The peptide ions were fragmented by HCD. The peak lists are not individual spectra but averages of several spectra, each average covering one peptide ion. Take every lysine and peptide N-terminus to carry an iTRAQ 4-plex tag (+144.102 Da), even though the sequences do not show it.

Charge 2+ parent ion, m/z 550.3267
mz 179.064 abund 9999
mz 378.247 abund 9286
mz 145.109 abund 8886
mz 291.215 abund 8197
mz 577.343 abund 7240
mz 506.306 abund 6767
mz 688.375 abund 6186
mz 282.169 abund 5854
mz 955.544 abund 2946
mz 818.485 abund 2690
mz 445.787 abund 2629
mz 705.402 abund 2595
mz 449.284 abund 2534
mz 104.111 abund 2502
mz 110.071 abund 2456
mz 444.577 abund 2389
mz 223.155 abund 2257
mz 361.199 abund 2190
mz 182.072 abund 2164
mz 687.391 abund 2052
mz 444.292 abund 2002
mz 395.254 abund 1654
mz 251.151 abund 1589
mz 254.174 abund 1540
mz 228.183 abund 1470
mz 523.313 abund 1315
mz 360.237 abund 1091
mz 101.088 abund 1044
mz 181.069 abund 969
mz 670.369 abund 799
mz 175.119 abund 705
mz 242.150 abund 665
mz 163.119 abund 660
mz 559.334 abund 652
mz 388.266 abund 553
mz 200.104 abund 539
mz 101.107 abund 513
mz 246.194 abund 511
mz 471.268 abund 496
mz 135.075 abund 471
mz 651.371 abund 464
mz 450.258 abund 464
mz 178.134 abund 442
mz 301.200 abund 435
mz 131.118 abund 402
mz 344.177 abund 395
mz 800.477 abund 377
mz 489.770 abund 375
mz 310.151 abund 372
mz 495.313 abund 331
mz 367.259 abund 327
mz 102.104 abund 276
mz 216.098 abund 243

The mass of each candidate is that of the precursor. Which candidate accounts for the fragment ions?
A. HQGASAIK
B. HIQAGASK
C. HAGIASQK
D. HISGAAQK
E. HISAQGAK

Choose B, HIQAGASK.

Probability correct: 99%
Peak identities: Imm-H 110.07, intact tag 145.11, internal-QA 200.10, internal-GAS 216.10, internal-IQ 242.15, a1 254.17, b1 282.17, y1 291.22, y2-H2O 360.24, a2 367.26, y2 378.25, b2 395.25, y3 449.28, a3 495.31, y4 506.31, b3 523.31, y5-H2O 559.33, y5 577.34, b5 651.37, y6-H2O 687.39, y6-NH3 688.38, y6 705.40, y7-H2O 800.48, y7 818.49